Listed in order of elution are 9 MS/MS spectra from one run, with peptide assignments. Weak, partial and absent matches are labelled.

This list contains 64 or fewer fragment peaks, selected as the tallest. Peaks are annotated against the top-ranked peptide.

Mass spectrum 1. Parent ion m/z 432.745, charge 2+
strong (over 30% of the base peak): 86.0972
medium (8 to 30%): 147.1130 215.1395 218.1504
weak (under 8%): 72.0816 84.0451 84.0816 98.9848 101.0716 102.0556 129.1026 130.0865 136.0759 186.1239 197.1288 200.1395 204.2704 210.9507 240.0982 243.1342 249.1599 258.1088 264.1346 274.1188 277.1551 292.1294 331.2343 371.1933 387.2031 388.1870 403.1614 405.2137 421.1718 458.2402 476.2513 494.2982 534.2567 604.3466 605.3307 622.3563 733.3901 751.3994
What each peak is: y1 +K at 147.1130; y2 +A at 218.1504; y3 +I at 331.2343; y4 +Y at 494.2982; y5 +Q at 622.3563; b2 +EL at 243.1342; b3 +Q at 371.1933; b4 +Y at 534.2567; y1-H2O at 129.1026; y1-NH3 at 130.0865; y2-H2O at 200.1395; y5-NH3 at 605.3307; a1 at 102.0556; a2 at 215.1395; int(YI-CO) at 249.1599; int(QY-CO) at 264.1346; int(YI) at 277.1551; int(QY) at 292.1294; int(LQY) at 405.2137; int(QYIA) at 476.2513; imm(E-H2O) at 84.0451; imm(K-NH3) at 84.0816; imm(L/I) at 86.0972; imm(Q) at 101.0716; imm(Y) at 136.0759
Possible peptides: {"ELQYIAK": 0.60, "LEQYIAK": 0.25}
Two adjacent residues could be the other way round.

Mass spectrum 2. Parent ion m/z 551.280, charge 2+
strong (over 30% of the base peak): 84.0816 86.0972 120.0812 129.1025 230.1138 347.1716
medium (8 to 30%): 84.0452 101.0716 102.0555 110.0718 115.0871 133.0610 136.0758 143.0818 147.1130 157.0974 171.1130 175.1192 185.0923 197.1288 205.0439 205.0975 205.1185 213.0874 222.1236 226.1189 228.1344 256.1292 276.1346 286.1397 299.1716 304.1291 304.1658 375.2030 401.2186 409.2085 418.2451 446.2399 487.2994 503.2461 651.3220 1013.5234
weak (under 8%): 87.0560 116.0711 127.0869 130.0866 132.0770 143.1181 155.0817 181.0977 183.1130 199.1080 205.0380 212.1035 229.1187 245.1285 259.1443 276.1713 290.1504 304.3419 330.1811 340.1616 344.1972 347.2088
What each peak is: nothing assigned
Possible peptides: none found

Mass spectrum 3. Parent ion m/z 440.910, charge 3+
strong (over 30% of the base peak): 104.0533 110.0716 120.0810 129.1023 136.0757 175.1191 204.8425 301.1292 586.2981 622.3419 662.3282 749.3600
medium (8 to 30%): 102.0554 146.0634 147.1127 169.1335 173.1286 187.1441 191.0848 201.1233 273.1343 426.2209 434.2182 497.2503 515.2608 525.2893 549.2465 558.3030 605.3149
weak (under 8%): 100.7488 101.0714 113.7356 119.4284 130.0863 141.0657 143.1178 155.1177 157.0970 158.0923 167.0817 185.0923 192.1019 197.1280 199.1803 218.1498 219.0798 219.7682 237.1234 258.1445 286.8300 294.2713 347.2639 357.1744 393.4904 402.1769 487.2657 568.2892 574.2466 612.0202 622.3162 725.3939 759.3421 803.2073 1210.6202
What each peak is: y1 +R at 175.1191; y3 +NH at 426.2209; y4 +V at 525.2893; y5 +P at 622.3419; b2 +HY at 301.1292; b3 +T at 402.1769; b4 +I at 515.2608; b5 +A at 586.2981; y1-NH3 at 158.0923; y5-NH3 at 605.3149; b4-H2O at 497.2503; b5-H2O at 568.2892; a2 at 273.1343; a4 at 487.2657; a5 at 558.3030; int(PV-CO) at 169.1335; int(PV) at 197.1280; imm(H) at 110.0716; imm(Y) at 136.0757
Possible peptides: {"HYTIAIPVNHR": 0.99}
Mods: none

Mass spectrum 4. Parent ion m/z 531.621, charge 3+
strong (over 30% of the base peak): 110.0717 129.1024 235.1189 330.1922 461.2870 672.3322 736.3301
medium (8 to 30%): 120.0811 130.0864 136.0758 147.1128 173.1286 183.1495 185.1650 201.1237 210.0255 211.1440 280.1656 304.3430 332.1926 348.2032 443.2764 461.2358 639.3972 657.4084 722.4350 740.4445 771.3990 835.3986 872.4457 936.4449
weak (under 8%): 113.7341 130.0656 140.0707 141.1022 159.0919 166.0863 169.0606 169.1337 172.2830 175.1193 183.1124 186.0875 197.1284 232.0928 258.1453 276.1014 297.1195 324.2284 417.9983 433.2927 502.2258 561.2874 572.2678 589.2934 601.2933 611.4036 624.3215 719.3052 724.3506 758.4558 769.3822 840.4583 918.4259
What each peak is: nothing assigned
Possible peptides: not identified

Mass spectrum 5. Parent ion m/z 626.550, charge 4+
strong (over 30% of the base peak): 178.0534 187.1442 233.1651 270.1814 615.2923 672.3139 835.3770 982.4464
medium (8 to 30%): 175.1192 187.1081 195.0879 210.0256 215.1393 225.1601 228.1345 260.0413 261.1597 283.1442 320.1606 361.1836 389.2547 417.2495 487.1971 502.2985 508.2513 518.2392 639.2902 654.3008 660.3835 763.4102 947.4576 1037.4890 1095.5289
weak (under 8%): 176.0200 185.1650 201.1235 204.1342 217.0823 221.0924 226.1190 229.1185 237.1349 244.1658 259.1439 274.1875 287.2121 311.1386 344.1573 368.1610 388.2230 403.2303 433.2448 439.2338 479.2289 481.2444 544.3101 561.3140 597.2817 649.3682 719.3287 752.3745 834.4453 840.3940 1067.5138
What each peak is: y1 +R at 175.1192; y3 +GE at 361.1836; y4 +F at 508.2513; y5 +M at 639.2902; y6 +L at 752.3745; b2 +HG at 195.0879; b6 at 561.3140; b7 +V at 660.3835; y3-NH3 at 344.1573
Possible peptides: {"HGPVGLVHVDAHSDTNDLMFGER": 0.90}
Mods: none

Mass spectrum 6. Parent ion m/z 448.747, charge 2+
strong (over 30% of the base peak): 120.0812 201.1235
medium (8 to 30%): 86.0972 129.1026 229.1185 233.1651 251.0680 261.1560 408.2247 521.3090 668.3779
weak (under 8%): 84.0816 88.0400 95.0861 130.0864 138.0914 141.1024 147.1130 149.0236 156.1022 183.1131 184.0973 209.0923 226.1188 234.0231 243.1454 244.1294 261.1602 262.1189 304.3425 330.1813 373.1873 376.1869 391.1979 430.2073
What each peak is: y1 +K at 147.1130; y2 +N at 261.1560; y3 +F at 408.2247; y4 +L at 521.3090; y5 +F at 668.3779; b2 +DL at 229.1185; b3 +F at 376.1869; y1-H2O at 129.1026; y1-NH3 at 130.0864; y2-H2O at 243.1454; y2-NH3 at 244.1294; y3-NH3 at 391.1979; a1 at 88.0400; a2 at 201.1235; int(LF-CO) at 233.1651; int(LF) at 261.1602; int(FN) at 262.1189; imm(K-NH3) at 84.0816; imm(L/I) at 86.0972; imm(F) at 120.0812
Possible peptides: {"DLFLFNK": 0.90}
Mods: none

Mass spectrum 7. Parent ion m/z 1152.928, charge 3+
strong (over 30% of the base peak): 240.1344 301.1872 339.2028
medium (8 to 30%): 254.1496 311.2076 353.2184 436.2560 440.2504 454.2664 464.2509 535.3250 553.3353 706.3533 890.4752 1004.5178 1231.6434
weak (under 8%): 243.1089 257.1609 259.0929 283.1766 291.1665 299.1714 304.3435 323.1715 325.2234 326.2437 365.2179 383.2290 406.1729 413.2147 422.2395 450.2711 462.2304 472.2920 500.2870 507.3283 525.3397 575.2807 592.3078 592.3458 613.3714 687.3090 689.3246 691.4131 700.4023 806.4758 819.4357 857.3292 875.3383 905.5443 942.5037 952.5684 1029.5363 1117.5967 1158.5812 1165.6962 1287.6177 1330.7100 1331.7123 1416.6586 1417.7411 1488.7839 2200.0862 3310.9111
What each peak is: nothing assigned
Possible peptides: no peptide assigned

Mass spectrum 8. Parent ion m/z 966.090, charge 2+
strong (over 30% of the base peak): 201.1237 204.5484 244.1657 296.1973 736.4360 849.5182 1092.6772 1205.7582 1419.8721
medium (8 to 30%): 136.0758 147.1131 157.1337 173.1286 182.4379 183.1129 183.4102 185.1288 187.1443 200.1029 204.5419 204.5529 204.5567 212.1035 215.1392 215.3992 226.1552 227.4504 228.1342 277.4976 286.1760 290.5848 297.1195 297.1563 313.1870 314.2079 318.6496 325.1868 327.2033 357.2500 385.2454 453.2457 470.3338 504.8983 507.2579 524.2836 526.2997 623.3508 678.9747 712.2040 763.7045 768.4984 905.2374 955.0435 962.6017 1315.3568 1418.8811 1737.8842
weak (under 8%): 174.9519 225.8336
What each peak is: nothing assigned
Possible peptides: not identified

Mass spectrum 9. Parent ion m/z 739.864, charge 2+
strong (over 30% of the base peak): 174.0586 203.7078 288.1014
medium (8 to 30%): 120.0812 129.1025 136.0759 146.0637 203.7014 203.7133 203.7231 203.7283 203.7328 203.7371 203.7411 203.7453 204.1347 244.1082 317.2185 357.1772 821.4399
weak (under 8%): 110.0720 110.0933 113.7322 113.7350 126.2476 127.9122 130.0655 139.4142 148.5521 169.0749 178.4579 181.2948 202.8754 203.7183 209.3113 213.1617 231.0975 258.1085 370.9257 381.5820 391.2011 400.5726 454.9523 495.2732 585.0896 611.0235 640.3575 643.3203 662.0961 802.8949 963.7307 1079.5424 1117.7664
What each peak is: nothing assigned
Possible peptides: none found

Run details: Proteins were proteolysed with trypsin. Instrument used: Q Exactive.